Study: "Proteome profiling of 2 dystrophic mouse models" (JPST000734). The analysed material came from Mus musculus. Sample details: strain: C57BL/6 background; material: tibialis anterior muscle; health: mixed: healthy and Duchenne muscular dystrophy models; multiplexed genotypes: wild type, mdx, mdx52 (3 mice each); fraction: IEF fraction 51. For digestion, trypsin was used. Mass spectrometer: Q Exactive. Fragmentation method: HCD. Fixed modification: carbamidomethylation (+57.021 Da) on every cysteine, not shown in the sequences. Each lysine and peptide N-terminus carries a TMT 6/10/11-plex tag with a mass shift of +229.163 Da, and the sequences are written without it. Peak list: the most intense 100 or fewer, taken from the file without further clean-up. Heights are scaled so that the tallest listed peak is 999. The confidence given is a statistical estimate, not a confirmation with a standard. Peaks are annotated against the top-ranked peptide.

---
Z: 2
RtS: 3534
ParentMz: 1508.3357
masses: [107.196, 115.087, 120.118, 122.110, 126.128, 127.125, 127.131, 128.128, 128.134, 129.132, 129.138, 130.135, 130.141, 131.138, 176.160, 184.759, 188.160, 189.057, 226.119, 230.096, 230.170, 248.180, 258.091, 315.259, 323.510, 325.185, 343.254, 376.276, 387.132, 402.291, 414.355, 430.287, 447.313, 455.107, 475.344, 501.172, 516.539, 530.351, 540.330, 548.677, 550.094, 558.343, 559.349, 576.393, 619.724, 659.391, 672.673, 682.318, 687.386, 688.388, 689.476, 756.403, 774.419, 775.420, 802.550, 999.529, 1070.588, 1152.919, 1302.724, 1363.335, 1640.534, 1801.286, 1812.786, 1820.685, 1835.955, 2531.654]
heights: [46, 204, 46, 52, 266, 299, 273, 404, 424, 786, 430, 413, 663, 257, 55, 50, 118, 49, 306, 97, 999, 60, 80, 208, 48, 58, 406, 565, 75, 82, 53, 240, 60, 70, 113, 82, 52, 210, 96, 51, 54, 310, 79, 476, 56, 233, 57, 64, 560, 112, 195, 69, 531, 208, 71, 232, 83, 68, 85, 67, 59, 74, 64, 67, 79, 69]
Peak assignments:
376.276,y1
475.344,y2
576.393,y3
689.476,y4
1302.724,y9
343.254,b1
430.287,b2
558.343,b3
687.386,b4
774.419,b5
999.529,b7
540.330,b3-18
756.403,b5-18
315.259,a1
402.291,a2
530.351,a3
659.391,a4
226.119,internal-PQ
230.096,internal-PC-28
258.091,internal-PC
325.185,internal-PQV
387.132,internal-PCE
501.172,internal-PCEN
230.170,cleaved tag
126.128,reporter
127.125,reporter
127.131,reporter
128.128,reporter
128.134,reporter
129.132,reporter
129.138,reporter
130.135,reporter
130.141,reporter
131.138,reporter
559.349,b3 M+1
688.388,b4 M+1
775.420,b5 M+1
Possible identities:
1. LSQESPQVLLNQFPCENLLTVK, near certain
Modifications: only the fixed ones
Monoisotopic mass: 3014.6516 Da
Error: +1.7 ppm
Intensity explained: 85%
Protein match: Tubulin--tyrosine ligase-like protein 12 (Ttll12, Q3UDE2)
Protein's organism: Mus musculus
Observed mass: 3014.657 Da
Residues the ladder does not order: P6-Q7, V8-F13, P14-L18